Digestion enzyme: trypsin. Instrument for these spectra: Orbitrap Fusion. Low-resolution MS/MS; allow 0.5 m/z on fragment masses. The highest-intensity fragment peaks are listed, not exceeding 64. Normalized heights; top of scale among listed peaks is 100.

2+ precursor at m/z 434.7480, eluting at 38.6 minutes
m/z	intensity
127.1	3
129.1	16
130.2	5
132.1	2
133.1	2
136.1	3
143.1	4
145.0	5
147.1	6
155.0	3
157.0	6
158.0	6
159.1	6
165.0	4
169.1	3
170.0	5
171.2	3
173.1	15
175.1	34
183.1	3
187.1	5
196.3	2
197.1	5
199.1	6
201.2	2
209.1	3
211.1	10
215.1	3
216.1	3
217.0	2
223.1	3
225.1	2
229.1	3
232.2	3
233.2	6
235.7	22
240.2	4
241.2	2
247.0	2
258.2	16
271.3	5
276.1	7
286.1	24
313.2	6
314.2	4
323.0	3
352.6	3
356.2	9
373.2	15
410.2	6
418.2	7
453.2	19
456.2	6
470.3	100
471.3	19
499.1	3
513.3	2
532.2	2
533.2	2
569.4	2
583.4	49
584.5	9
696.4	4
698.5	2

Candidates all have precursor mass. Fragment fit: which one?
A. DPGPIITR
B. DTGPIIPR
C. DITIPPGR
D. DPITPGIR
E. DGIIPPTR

E
Counting the matched b and y ions gives 2 for A, 2 for B, 3 for C, 1 for D and 9 for E.

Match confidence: 99%
Assignments:
175.1  y1
276.1  y2
373.2  y3
470.3  y4
235.7  y4(2+)
583.4  y5
696.4  y6
173.1  b2
286.1  b3
356.2  y3-17
453.2  y4-17
155.0  b2-18
145.0  a2
258.2  a3 or y2-18
471.3  y4 M+1
584.5  y5 M+1